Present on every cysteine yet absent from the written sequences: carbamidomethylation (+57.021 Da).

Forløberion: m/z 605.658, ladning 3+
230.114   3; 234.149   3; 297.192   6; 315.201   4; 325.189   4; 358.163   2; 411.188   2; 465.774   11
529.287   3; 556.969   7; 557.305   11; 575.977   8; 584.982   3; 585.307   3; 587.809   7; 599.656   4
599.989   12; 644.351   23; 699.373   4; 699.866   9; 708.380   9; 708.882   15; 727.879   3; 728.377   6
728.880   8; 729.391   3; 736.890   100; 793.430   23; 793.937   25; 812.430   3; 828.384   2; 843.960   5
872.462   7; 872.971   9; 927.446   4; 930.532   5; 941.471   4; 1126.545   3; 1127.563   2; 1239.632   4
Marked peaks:
m/z 736.890: y13^2
m/z 793.937: y14^2+i
m/z 644.351: y11^2
m/z 793.430: y14^2
m/z 708.882: y12^2+i
m/z 599.989: prec-NH3^3
m/z 465.774: y8^2
m/z 872.971: y16^2+i
m/z 708.380: y12^2
m/z 699.866: y12-NH3^2
m/z 728.880: y13-NH3^2+i
m/z 872.462: y16^2
m/z 587.809: y10^2
m/z 728.377: y13-NH3^2
m/z 930.532: y8
m/z 843.960: y15^2
m/z 599.656: prec-H2O^3
m/z 699.373: y12-H2O^2
m/z 325.189: b4-H2O
m/z 230.114: b3
m/z 234.149: y2
m/z 727.879: y13-H2O^2
m/z 529.287: y14^3
m/z 358.163: int(LED)
Top hit: AGTLGQLEDLRDQALSK (99%)
PTMs: none; Share of listed intensity explained: 81%; Bonds covered: 9 of 16; Observed mass: 1813.952 Da; Order taken from the database: E8-D9, L10-L15, S16-K17

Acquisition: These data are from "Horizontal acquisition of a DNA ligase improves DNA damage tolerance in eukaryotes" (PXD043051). The sample under study is from Adineta vaga. Recorded for this sample: material: whole animal soluble protein extract. The peptides come from proteins digested with trypsin. Analysis was carried out on timsTOF Pro.